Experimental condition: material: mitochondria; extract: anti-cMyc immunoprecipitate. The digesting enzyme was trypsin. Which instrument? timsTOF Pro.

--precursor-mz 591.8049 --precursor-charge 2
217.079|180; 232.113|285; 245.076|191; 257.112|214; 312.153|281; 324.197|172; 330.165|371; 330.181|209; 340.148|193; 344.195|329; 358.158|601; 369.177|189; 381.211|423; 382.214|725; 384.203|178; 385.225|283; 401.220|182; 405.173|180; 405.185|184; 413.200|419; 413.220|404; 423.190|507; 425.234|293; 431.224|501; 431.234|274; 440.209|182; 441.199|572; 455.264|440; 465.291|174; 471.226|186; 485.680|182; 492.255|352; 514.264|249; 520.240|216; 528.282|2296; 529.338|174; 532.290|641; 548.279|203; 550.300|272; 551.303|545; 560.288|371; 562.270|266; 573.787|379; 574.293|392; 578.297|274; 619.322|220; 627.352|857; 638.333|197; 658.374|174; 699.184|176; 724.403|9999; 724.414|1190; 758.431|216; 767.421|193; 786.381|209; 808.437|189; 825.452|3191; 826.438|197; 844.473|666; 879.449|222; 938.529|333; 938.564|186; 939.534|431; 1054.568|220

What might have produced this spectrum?
EDLTPVFSFK (confidence 99%)

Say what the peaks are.
mz,ion
724.403,y_6
825.452,y_7
528.282,y_4
627.352,y_5
358.158,b_3
441.199,b_4-H2O
381.211,y_3
330.165,a_3
938.529,y_8
344.195,int. PVF
578.297,int. PVFSF
340.148,b_3-H2O
245.076,b_2
808.437,y_7-NH3
217.079,a_2

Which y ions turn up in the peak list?
y3, y4, y5, y6, y7 and y8.

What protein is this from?
Threonine dehydratase, mitochondrial (SPBC1677.03c, O94634), residues 135 to 144.

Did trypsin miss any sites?
Missed cleavages: none.

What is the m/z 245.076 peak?
m/z 245.076 is assigned as b_2, that is, the first 2 residues (ED), charge 1+.